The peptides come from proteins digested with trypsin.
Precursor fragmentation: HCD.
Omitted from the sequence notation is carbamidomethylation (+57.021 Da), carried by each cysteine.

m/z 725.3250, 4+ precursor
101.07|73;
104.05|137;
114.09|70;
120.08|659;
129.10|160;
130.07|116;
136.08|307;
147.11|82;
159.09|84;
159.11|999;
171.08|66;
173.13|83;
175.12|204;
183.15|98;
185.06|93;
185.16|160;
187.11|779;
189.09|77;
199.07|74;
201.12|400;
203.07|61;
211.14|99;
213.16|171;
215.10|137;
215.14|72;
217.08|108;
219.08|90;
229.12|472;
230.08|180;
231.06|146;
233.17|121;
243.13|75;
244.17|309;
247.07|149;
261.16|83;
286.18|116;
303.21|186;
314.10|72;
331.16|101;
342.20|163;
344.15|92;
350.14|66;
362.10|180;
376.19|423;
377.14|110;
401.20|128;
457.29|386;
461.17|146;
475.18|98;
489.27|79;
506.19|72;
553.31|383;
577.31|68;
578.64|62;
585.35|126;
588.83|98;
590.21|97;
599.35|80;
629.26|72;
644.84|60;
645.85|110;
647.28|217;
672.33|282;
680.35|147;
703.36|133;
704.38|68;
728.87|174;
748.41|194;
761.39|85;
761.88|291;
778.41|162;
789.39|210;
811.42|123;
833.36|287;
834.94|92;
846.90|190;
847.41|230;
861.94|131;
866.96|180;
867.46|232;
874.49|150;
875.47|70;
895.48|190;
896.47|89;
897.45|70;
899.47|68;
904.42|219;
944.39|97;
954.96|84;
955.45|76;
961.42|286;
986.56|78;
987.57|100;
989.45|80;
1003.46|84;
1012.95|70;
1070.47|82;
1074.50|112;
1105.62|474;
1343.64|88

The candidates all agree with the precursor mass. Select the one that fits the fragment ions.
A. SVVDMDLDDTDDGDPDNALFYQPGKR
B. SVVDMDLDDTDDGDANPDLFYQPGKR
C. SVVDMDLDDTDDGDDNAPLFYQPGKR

The answer is C. b and y ions with a match: 15 for A, 15 for B and 19 for C.

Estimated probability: 99%
Marked peaks: 159.11 is a2 | 187.11 is b2 | 120.08 is imm(F) | 1105.62 is y9 | 229.12 is int. DL | 201.12 is int. DL-CO | 457.29 is y4 | 553.31 is y9(2+) | 136.08 is imm(Y) | 833.36 is y22(3+) | 847.41 is y15(2+) iso1 | 904.42 is y16(2+) | 647.28 is b6 | 789.39 is y14(2+) | 175.12 is y1 | 748.41 is y6 | 895.48 is y7 | 846.90 is y15(2+) | 303.21 is y2 | 362.10 is int. DMD | 230.08 is int. DN | 247.07 is int. DM | 231.06 is int. DD | 461.17 is int. VDMD | 104.05 is imm(M) | 215.10 is int. VD | 703.36 is y12(2+) | 401.20 is b4 | 585.35 is y5 | 233.17 is int. LF-CO | 286.18 is b3 | 645.85 is y11(2+) | 217.08 is int. DT | 211.14 is int. PL | 588.83 is y10(2+) | 475.18 is int. DMDL | 183.15 is int. PL-CO | 344.15 is int. DLD | 219.08 is int. DM-CO | 261.16 is int. LF | 189.09 is int. DT-CO | 199.07 is int. DT-H2O | 101.07 is imm(Q) | 629.26 is b6-H2O | 203.07 is int. DD-CO